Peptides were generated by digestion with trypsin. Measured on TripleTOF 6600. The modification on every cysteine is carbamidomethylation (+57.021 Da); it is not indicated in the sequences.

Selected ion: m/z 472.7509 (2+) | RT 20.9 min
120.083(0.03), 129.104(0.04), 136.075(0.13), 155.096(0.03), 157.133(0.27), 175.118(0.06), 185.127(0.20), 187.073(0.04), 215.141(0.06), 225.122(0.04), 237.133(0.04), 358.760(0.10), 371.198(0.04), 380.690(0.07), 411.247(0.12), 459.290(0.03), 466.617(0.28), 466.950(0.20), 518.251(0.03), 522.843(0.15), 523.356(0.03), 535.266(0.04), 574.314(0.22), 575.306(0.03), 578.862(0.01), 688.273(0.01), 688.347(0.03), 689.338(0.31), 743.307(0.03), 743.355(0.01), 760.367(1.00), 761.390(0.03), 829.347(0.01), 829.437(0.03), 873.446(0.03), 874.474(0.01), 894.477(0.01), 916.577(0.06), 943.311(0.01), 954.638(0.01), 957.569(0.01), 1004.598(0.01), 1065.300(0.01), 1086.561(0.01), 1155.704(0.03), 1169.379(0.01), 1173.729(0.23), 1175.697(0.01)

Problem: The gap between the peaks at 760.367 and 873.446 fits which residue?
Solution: Spacing 113.079 -> leucine or isoleucine (L/I), residue mass 113.084.

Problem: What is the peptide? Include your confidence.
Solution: ALADYVHR
Match probability: 0.99

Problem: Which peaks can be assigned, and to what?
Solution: 136.075 is imm Y; 157.133 is a2+; 175.118 is y1+; 185.127 is b2+; 187.073 is int AD; 237.133 is int VH; 371.198 is b4+; 380.690 is y6++; 411.247 is y3+; 574.314 is y4+; 689.338 is y5+; 743.355 is y6-NH3+; 760.367 is y6+; 873.446 is y7+

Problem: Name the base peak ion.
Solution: The signal at m/z 760.367 corresponds to y6+, namely the last 6 residues (ADYVHR), charge 1+.